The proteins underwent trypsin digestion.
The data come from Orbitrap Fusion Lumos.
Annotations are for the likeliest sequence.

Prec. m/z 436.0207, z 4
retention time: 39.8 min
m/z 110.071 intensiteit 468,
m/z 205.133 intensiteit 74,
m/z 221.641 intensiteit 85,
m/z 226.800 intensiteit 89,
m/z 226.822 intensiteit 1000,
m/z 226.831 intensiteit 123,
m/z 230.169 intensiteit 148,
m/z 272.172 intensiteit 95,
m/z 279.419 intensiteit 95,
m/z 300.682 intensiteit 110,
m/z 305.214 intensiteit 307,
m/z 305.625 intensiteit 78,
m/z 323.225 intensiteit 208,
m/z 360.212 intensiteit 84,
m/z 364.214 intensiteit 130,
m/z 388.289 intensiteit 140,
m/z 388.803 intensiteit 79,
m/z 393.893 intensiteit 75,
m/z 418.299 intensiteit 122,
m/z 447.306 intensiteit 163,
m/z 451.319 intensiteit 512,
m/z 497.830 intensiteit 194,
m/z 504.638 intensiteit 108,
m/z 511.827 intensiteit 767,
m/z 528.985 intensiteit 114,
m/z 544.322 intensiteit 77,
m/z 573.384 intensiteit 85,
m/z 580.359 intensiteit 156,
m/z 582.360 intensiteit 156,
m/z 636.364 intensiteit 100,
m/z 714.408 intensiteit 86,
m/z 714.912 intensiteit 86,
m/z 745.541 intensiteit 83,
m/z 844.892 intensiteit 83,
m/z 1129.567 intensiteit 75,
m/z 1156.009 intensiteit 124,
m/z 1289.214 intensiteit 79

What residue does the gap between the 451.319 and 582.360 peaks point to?
The interval measures 131.041 and matches methionine (M), residue mass 131.040.

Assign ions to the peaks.
451.319	y1 +K[+304.2071]
582.360	y2 +M
360.212	y3²⁺ +H
447.306	b3²⁺ +[+304.2071]-VGK[+304.2071]
511.827	b4²⁺ +E
580.359	b5²⁺ +H
110.071	imm H
305.214	tag ion

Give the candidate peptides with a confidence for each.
{"[+304.2071]-VGK[+304.2071]EHMK[+304.2071]": "95%"}

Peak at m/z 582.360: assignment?
The peak at m/z 582.360 comes from y2, that is, the last 2 residues (MK), charge 1+.